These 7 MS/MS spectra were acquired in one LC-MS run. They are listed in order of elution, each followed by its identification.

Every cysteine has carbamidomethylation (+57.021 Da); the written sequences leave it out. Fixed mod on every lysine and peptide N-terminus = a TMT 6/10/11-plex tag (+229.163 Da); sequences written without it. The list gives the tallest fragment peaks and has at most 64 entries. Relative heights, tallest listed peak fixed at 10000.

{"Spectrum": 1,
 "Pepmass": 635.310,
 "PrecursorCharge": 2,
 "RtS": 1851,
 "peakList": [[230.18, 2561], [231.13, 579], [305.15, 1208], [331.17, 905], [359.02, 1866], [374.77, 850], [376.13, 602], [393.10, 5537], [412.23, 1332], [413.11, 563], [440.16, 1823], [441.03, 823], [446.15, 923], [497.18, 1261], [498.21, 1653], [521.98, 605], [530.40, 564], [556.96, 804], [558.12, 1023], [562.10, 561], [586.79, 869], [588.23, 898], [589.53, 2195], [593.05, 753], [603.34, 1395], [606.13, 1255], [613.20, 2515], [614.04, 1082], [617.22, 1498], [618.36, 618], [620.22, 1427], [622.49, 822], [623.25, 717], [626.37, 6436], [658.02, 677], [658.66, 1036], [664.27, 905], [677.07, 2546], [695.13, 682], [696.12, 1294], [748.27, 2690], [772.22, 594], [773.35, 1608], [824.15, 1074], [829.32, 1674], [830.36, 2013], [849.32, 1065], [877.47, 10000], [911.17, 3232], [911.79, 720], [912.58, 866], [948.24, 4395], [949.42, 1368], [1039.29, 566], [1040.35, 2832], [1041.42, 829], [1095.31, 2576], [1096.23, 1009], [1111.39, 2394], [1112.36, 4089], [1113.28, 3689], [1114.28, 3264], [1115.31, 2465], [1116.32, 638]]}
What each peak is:
y3 393.10
y4 521.98
y5 593.05
y6 664.27
y7 824.15
y8 911.17
b1 359.02
b2 446.15
b3 606.13
b4 677.07
b5 748.27
b6 877.47
b7 948.24
b8 1095.31
y3-NH3 376.13
b3-H2O 588.23
a1 331.17
prec-H2O²⁺ 626.37
b7 isotope 949.42
b8 isotope 1096.23
Top hit: ESCAAEAFR
Confidence in the match: 0.99
Calculated mass: 1268.6022 Da
Backbone bonds with an ion: 8 of 8
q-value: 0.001
Taxon: Mus musculus
Neutral mass: 1268.605 Da
Residues whose order the peaks leave open: none

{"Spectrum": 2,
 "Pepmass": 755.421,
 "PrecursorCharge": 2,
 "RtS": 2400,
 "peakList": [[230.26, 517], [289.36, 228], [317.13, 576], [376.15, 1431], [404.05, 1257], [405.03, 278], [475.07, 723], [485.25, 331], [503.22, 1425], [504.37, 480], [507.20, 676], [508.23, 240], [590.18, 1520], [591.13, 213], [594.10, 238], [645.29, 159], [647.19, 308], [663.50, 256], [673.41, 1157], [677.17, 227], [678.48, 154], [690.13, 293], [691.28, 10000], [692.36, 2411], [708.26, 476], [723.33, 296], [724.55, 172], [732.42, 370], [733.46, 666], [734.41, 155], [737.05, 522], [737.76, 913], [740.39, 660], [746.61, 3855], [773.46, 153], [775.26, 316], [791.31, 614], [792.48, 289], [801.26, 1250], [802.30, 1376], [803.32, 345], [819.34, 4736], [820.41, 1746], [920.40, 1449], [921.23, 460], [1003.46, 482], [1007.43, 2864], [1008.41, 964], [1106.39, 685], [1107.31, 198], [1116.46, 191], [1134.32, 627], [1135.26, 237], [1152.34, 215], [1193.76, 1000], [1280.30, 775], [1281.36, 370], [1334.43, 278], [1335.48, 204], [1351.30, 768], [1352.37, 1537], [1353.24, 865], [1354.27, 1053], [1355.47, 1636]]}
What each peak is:
y2 507.20
y3 594.10
y5 819.34
y6 920.40
y7 1007.43
b1 317.13
b2 404.05
b3 503.22
b4 590.18
b8 1003.46
b9 1134.32
b3-H2O 485.25
b9-H2O 1116.46
a6 791.31
y1 or a2 376.15
b5-H2O or y4-H2O 673.41
y4 or b5 691.28
b6-H2O or y5-H2O 801.26
b6-NH3 or y5-NH3 802.30
prec-H2O²⁺ 746.61
b2 isotope 405.03
b3 isotope 504.37
y2 isotope 508.23
b4 isotope 591.13
y5 isotope 820.41
y6 isotope 921.23
y7 isotope 1008.41
b9 isotope 1135.26
Top hit: SSVSTQPSMK
Confidence in the match: 0.99
Calculated mass: 1508.8274 Da
Backbone bonds with an ion: 8 of 9
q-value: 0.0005
Neutral mass: 1508.827 Da
Residues whose order the peaks leave open: Q6-P7

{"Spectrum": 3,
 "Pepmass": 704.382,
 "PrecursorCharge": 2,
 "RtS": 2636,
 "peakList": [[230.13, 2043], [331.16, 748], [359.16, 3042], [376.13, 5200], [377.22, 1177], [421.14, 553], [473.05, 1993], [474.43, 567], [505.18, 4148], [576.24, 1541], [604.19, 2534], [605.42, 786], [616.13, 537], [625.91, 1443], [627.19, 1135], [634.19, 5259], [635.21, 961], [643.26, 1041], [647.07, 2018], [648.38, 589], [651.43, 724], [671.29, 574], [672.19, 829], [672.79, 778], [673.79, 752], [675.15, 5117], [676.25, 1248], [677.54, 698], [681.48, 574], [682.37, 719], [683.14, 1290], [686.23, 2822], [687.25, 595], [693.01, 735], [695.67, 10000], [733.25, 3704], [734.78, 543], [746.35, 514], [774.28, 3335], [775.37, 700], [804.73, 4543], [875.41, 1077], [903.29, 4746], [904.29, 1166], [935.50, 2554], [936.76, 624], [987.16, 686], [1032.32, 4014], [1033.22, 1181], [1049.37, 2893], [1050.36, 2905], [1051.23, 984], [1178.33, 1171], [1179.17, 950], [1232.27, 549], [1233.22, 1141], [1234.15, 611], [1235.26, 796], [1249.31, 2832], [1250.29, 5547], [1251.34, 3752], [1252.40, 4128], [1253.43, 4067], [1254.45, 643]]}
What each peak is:
y1 376.13
y2 505.18
y3 634.19
y4 733.25
y6 935.50
y7 1049.37
b1 359.16
b2 473.05
b3 604.19
b4 675.15
b5 774.28
b6 903.29
b7 1032.32
y3-H2O 616.13
a1 331.16
a3 576.24
a5 746.35
prec-H2O²⁺ 695.67
y1 isotope 377.22
y3 isotope 635.21
b4 isotope 676.25
b5 isotope 775.37
b6 isotope 904.29
b7 isotope 1033.22
Top hit: ENMAVEEK
Confidence in the match: 0.99
Calculated mass: 1406.7481 Da
Backbone bonds with an ion: 7 of 7
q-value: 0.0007
Taxon: Mus musculus
Neutral mass: 1406.749 Da
Residues whose order the peaks leave open: none

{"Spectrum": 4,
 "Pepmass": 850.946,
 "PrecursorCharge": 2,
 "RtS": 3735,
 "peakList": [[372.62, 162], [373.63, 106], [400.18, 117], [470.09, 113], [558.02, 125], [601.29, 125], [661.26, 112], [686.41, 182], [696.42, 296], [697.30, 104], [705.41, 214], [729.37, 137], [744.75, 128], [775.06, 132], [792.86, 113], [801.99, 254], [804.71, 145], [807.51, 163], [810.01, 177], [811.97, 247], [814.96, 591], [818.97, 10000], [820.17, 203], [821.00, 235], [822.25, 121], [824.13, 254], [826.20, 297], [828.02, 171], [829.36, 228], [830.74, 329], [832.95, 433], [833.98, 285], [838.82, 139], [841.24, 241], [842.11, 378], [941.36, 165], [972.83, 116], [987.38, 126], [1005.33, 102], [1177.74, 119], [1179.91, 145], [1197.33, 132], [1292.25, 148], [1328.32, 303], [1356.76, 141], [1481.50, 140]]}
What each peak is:
y6 696.42
prec-H2O²⁺ 842.11
y6 isotope 697.30
Top hit: DQGAQM[Oxidation]EPLLPTR
Confidence in the match: 0.90
Calculated mass: 1699.8766 Da
Backbone bonds with an ion: 1 of 12
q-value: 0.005
Neutral mass: 1699.877 Da
Residues whose order the peaks leave open: D1-E7, P8-R13

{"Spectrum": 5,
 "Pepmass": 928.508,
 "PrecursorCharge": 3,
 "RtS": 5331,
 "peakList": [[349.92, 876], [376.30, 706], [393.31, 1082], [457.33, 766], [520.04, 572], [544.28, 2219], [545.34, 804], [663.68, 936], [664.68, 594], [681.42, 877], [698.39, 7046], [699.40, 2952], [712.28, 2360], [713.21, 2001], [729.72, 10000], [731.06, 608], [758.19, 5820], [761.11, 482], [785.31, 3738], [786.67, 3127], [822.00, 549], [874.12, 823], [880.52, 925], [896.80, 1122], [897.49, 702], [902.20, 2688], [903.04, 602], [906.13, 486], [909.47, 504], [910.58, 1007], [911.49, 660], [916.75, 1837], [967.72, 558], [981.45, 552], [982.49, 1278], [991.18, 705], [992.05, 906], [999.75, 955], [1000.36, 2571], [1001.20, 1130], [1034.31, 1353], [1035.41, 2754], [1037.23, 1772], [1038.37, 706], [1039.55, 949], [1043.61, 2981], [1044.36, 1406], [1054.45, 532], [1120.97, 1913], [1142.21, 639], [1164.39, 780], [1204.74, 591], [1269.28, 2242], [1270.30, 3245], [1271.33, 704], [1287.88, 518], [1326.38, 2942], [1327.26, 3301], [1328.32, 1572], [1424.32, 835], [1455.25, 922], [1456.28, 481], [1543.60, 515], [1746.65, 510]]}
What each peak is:
y1 376.30
y5 698.39
y5²⁺ 349.92
y6 785.31
y6²⁺ 393.31
y8 981.45
y9²⁺ 520.04
y13²⁺ 729.72
y14²⁺ 758.19
y15²⁺ 822.00
y17²⁺ 909.47
y23²⁺ 1164.39
b2 457.33
b7 880.52
b9 1054.45
b12 1326.38
b12²⁺ 663.68
b14²⁺ 761.11
b17²⁺ 902.20
b19²⁺ 1000.36
b20²⁺ 1043.61
b24²⁺ 1204.74
b19-H2O²⁺ 991.18
y3 or b3 544.28
b5 or b13²⁺ 712.28
y22²⁺ or b22²⁺ 1120.97
y5 isotope 699.40
Top hit: NLSPAPASSSQGPPPQGPVSPGPAK
Confidence in the match: 0.99
Calculated mass: 2782.5019 Da
Backbone bonds with an ion: 13 of 24
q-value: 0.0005
Taxon: Mus musculus
Neutral mass: 2782.502 Da
Residues whose order the peaks leave open: N1-L2, S3-A7, P15-Q16, P18-V19, P21-A24

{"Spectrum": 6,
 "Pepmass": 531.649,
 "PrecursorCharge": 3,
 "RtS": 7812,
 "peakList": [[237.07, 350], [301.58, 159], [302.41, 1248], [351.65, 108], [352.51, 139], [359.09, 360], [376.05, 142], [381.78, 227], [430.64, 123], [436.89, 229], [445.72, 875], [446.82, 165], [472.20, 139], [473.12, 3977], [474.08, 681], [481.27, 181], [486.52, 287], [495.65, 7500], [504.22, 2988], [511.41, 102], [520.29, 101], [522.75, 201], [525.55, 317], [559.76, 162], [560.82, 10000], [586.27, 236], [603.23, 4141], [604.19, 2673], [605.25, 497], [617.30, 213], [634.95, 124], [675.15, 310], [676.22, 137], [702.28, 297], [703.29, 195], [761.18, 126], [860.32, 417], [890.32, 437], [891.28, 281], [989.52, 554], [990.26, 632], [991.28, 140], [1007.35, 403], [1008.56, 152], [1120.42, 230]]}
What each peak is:
y2 473.12
y2²⁺ 237.07
y3 586.27
b6 860.32
b7 1007.35
b7²⁺ 504.22
b8 1120.42
b8²⁺ 560.82
y1-NH3 359.09
b7-H2O²⁺ 495.65
prec-H2O³⁺ 525.55
y2 isotope 474.08
Top hit: STDVEVFLPK
Confidence in the match: 0.90
Calculated mass: 1591.9227 Da
Backbone bonds with an ion: 3 of 9
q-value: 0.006
Taxon: Mus musculus
Neutral mass: 1591.925 Da
Residues whose order the peaks leave open: S1-V6, P9-K10

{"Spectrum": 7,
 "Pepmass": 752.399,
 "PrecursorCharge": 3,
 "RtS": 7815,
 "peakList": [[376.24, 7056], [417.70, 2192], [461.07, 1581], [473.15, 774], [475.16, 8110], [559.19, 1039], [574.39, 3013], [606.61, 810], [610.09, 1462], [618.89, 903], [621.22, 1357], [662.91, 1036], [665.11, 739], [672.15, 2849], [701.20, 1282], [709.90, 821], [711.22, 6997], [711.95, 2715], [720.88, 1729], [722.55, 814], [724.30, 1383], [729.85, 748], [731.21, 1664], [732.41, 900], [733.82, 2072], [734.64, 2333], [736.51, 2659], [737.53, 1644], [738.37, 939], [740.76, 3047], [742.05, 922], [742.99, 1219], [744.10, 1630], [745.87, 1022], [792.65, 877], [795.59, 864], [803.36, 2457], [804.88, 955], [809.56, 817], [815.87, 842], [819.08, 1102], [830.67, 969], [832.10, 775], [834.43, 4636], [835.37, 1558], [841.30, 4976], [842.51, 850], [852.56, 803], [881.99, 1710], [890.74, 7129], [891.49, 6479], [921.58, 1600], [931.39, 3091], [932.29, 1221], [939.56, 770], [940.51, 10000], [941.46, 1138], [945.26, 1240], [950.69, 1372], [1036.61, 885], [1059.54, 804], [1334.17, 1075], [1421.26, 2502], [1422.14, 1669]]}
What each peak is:
y1 376.24
y2 475.16
y3 574.39
y5 834.43
y5²⁺ 417.70
y6 921.58
y7 1036.61
y9²⁺ 662.91
y11²⁺ 792.65
b3 559.19
b4 672.15
b5 803.36
b6 931.39
b7 1059.54
b8²⁺ 610.09
b10²⁺ 711.22
b12²⁺ 841.30
b13²⁺ 890.74
b14²⁺ 940.51
b12-H2O²⁺ 832.10
b13-H2O²⁺ 881.99
y5 isotope 835.37
b6 isotope 932.29
Top hit: EISIMQQCDSPYVVK
Confidence in the match: 0.99
Calculated mass: 2254.1743 Da
Backbone bonds with an ion: 11 of 14
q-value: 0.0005
Neutral mass: 2254.175 Da
Residues whose order the peaks leave open: E1-S3, P11-Y12

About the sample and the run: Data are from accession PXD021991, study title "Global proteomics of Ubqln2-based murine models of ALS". The study covers Homo sapiens and Mus musculus. Conditions of this sample: material: hippocampus; tmt channels: Ubqln2 knockout and wild type littermates mixed; method: TMT10-plex SPS-MS3, Orbitrap Fusion; fraction: 7. Protease for the digest: trypsin. Tandem mass spectra were obtained by CID. The fragment scans are low resolution (about ±0.5 m/z).